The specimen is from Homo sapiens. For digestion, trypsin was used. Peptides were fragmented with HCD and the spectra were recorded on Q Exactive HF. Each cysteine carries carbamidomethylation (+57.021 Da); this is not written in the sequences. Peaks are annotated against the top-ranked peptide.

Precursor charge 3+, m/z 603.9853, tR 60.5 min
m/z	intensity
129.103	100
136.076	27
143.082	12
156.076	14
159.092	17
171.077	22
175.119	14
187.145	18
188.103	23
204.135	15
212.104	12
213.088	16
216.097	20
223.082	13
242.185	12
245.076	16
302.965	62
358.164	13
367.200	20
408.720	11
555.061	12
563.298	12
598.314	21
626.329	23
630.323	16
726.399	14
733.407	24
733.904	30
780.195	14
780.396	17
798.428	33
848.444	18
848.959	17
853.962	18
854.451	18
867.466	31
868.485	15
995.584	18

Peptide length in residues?
A total of 16 residues.

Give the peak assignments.
129.103 y1-18, 136.076 imm(Y), 188.103 a2, 204.135 y2, 216.097 b2, 367.200 y3, 598.314 prec-17^3, 626.329 y5, 733.407 y13^2, 733.904 y13^2+i, 848.444 y15^2, 867.466 y8, 995.584 y9

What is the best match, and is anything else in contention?
NTEDEILKAAVMKYGK
Certainty: near certain, 99%

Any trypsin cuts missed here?
Cleavage was missed after K8 and K13, for a total of 2.